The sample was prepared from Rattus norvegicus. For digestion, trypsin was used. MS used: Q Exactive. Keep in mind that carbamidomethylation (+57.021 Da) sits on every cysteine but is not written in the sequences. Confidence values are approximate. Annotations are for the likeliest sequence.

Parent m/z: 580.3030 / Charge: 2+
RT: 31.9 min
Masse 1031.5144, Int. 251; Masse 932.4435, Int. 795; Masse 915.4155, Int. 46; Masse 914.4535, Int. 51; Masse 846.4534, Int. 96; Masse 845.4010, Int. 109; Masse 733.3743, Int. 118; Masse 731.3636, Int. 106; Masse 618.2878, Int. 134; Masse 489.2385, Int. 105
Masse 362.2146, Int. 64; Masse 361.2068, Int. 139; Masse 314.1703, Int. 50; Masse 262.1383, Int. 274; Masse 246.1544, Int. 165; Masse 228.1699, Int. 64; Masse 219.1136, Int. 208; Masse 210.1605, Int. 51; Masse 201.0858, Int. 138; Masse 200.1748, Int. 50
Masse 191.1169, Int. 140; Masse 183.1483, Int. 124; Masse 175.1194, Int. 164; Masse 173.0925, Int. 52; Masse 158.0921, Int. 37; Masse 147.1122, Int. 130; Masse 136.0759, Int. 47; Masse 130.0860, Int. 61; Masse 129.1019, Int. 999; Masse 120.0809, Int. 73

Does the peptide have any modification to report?
No modification to report.

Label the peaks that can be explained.
- y1-NH3, 158.0921
- int(EA-CO), 173.0925
- y1, 175.1194
- a2, 200.1748
- int(EA), 201.0858
- b2-H2O, 210.1605
- b2, 228.1699
- y2, 246.1544
- y4, 489.2385
- y5, 618.2878
- y6, 731.3636
- y7, 845.4010
- b8, 914.4535
- y8-NH3, 915.4155
- y8, 932.4435
- y9, 1031.5144

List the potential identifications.
KVSNLENEAR [0.99]

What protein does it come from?
Laminin subunit gamma-1 (Lamc1, F1MAA7), residues 1555 to 1564; it is shared, with other genes numbering 1.

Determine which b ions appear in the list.
b2 and b8.

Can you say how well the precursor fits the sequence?
Error -6.8 ppm vs. calculated m/z 580.3069.

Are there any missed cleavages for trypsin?
The sequence shows 1: after K1.